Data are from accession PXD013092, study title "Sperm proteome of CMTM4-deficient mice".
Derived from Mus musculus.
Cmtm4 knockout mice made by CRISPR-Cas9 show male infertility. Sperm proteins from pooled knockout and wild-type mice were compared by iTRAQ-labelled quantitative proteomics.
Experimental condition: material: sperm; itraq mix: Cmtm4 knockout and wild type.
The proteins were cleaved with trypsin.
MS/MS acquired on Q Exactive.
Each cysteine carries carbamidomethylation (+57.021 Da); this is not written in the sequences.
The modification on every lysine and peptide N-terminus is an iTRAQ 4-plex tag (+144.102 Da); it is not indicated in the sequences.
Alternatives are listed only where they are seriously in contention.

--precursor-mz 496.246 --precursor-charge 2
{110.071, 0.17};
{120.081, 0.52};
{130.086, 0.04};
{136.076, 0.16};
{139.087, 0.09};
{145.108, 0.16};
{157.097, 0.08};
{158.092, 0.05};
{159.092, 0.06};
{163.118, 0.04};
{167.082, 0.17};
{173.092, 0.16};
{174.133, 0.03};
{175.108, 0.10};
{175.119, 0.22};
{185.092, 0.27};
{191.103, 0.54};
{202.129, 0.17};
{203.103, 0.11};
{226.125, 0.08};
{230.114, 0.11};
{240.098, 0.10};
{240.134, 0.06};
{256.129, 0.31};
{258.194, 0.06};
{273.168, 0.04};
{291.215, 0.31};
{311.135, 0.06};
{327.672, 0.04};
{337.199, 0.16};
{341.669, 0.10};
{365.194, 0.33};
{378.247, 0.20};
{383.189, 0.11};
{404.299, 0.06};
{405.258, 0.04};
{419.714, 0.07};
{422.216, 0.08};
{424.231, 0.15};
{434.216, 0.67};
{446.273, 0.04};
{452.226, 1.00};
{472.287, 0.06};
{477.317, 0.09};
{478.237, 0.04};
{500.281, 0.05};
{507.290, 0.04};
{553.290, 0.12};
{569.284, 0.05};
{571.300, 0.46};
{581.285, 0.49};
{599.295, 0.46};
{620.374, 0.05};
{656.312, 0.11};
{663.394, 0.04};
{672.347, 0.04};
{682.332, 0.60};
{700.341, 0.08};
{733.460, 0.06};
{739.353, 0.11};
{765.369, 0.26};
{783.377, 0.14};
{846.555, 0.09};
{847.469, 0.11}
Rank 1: GYSFTTTA, very high, 98%
Mods: only the fixed ones
Formula: C42[13C]3H66N9[15N]O15
Monoisotopic mass: 990.4780 Da
Cleavages seen: 6 of 7
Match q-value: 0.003
Stretches of unproven order: T7-A8
Peaks accounted for: y2 191.103 | b1 202.129 | b2 365.194 | b3 452.226 | b4 599.295 | b5 700.341 | y2-18 173.092 | b3-18 434.216 | b4-18 581.285 | b5-18 682.332 | b6-18 783.377 | a1 174.133 | a2 337.199 | a3 424.231 | a4 571.300 | a5 672.347 | int. TT-28 175.108 | int. TT-18 185.092 | int. TT 203.103 | imm. F 120.081 | imm. Y 136.076 | whole tag 145.108